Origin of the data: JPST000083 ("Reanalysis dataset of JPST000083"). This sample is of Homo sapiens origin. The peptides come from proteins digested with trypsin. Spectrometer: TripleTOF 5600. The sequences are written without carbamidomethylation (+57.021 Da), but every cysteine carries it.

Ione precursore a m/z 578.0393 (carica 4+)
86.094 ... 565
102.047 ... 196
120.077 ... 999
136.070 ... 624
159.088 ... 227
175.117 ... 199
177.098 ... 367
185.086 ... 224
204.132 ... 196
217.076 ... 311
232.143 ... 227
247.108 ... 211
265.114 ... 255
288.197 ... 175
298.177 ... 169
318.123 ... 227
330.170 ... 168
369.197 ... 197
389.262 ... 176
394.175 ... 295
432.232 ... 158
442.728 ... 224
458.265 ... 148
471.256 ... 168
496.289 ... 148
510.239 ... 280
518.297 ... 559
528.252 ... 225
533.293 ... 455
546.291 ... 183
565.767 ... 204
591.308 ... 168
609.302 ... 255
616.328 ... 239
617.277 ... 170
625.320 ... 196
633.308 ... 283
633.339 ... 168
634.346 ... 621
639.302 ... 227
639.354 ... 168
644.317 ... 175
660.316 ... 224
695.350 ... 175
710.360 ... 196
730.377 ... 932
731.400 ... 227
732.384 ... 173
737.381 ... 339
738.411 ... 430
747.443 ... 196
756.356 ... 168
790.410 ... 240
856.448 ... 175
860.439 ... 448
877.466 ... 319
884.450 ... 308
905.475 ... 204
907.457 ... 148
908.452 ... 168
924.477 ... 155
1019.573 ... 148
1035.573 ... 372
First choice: RHTDVQFYTEVGEITTDLGK
Probability correct: 90%
Close rivals: none close
Mods: none
Chemical formula: C101H157N27O35
Mass error: -2.4 ppm
Matched intensity: 28%
Bonds covered: 8 of 19
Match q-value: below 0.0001
Source protein: FACT complex subunit SPT16 (SUPT16H, Q9Y5B9)
Protein positions: 734-753
Residues the ladder does not order: R1-D4, Y8-E10, V11-I14, T16-L18, G19-K20
Fragment matches: L/I immonium = 86.09, y2 = 204.13, b4-17(2+) = 247.11, internal-TEV = 330.17, b6(2+) = 369.20, b7(2+) = 442.73, b4 = 510.24, y5 = 533.29, b9-18(2+) = 565.77, b5-18 = 591.31, b5 = 609.30, y6-18 = 616.33, y6 = 634.35, b10(2+) = 639.30, b6 = 737.38, a7 = 856.45, b7 = 884.45